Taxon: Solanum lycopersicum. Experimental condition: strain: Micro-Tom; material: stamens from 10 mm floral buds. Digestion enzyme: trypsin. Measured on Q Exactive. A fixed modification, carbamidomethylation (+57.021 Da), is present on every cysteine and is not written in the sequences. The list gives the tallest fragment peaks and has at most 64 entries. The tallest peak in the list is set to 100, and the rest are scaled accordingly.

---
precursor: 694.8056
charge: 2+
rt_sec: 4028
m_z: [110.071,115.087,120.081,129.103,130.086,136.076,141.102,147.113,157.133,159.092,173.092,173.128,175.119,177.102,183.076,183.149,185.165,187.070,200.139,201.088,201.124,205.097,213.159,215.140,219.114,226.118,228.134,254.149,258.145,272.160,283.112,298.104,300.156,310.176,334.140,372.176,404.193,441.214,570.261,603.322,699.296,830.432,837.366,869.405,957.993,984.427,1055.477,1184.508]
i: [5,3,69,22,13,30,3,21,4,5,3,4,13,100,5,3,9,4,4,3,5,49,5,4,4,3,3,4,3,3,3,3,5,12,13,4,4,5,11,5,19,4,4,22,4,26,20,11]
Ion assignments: a(2)+ = 177.102, Imm-F = 120.081, b(2)+ = 205.097, Imm-Y = 136.076, y(8)+ = 984.427, y(7)+ = 869.405, y(1)-H2O+ = 129.103, y(1)+ = 147.113, y(9)+ = 1055.477, y(5)+ = 699.296, b(3)+ = 334.140, y(1)-NH3+ = 130.086, y(2)+ = 310.176, y(4)+ = 570.261, y(10)+ = 1184.508, int. GLE = 300.156, y(3)+ = 441.214, int. EA-H2O = 183.076, int. AD = 187.070, int. LEE = 372.176, int. EA-CO = 173.092, int. EA = 201.088
Candidate: GFEADGLEEMYK [99%]
Molecular formula: C61H89N13O22S
Monoisotopic mass: 1387.5966 Da
Precursor mass error: +0.0 ppm
Share of listed intensity explained: 81%
Cleavages seen: 9 of 11
Protein match: Large ribosomal subunit protein uL18 C-terminal eukaryotes domain-containing protein (LOC101262823, A0A3Q7H274)
Residues: 229-240
Organism: Solanum lycopersicum
Order taken from the database: G1-F2, G6-L7